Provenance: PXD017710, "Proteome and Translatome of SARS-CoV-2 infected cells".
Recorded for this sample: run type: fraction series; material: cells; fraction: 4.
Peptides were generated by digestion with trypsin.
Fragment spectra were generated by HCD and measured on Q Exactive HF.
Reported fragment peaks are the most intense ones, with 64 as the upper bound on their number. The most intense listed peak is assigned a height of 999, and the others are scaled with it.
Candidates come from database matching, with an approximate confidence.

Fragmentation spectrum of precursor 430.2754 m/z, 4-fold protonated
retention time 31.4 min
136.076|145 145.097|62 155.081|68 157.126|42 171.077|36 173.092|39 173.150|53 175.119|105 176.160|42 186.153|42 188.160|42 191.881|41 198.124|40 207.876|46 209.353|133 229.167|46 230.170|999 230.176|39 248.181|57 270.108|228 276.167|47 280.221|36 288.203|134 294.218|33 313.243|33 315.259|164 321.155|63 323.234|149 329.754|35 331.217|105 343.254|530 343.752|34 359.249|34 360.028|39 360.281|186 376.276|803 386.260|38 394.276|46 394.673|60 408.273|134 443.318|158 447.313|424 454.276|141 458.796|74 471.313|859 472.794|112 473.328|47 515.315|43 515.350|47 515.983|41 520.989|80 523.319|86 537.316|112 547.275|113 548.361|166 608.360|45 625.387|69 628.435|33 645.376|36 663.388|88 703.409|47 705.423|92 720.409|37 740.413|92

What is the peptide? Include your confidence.
* (+229.16)-K(+229.16)VEEELRK(+229.16) (99%)

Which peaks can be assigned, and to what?
230.170 cleaved tag | 294.218 b1^2+ | 323.234 y3^2+ | 343.752 b2^2+ | 359.249 y1-17 | 376.276 y1 | 408.273 b3^2+ | 472.794 b4^2+ | 515.350 y2-17 | 537.316 b5^2+ | 628.435 y3-17

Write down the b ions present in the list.
b1, b2, b3, b4 and b5.